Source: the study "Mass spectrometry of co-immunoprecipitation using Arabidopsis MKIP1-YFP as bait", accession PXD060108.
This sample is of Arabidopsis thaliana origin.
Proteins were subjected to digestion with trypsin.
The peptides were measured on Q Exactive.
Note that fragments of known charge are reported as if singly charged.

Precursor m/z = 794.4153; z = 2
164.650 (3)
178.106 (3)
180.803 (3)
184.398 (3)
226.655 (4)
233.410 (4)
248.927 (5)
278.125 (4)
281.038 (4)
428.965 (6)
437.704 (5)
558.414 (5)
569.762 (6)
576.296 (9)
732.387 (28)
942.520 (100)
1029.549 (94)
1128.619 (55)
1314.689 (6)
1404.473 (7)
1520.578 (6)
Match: VSSGEVSPLGVSQVDK - good
PTMs: none
Error: +0.6 ppm
Intensity explained: 81%
Neutral mass: 1586.816 Da
Fragment annotation:
- 576.296: y5+
- 732.387: y7+
- 942.520: y9+
- 1029.549: y10+
- 1128.619: y11+
- 1314.689: y13+